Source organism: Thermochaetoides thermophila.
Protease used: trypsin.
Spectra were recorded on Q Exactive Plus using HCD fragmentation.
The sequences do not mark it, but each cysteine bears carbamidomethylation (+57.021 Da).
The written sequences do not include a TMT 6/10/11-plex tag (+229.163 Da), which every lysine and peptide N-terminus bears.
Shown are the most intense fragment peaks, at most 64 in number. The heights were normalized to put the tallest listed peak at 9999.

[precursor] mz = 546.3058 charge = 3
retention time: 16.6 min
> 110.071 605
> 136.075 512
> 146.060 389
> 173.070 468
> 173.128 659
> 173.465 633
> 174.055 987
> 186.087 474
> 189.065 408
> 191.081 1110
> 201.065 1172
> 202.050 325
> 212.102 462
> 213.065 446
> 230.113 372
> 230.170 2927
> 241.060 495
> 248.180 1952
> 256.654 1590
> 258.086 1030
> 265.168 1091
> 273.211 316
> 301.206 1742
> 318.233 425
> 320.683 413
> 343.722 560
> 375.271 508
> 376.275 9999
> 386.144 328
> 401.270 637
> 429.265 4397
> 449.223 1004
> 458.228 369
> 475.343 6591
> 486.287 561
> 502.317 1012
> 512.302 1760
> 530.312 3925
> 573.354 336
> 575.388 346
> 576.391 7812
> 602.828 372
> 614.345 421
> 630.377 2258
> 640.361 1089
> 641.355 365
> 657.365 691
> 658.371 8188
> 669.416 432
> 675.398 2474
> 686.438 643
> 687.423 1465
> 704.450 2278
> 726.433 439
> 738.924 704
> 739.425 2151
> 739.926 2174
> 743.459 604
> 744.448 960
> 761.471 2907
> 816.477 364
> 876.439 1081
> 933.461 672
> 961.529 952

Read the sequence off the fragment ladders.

Precursor: m/z 546.3058; charge: 3+; neutral mass: 1635.896 Da.

Beginning at water plus a proton (19.018), read the y ions from the C-terminus:
y1 376.275: +357.257 = K(+229.16)
y2 475.343: +99.068 = V
y3 576.391: +101.048 = T
y4 704.450: +128.059 = Q
y5 761.471: +57.021 = G
Between the last y ion and the whole peptide (MH+): 875.43 = a gap, left open

Reading from the N-terminal end, the b series starts at a proton (1.007):
b1 301.206: +300.199 = A with the terminal +229.16
b2 429.265: +128.059 = Q
b3 530.312: +101.047 = T
b4 658.371: +128.059 = Q
b ion 876.439: +218.068 = maybe A + M(+15.99), or M + S; order not shown
b ion 933.461: +57.022 = G

Sequence with mass gaps: AQTQ[gap 218.068]GQTVK.

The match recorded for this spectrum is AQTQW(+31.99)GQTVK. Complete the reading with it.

218.068: W(+31.99), 218.069 by calculation
The peptide's calculated mass is 1635.899 Da.

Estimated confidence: 90%
Explained peaks:
376.275 → y1
658.371 → b4
576.391 → y3
475.343 → y2
429.265 → b2
530.312 → b3
230.170 → tag ion
761.471 → y5
704.450 → y4
630.377 → a4
512.302 → b3-H2O
301.206 → b1
687.423 → y4-NH3
640.361 → b4-H2O
876.439 → b5
502.317 → a3
744.448 → y5-NH3
961.529 → y6-H2O
933.461 → b6
686.438 → y4-H2O
401.270 → a2
743.459 → y5-H2O
343.722 → y4-H2O^2+
186.087 → int GQ
212.102 → int QT-H2O
230.113 → int QT
273.211 → a1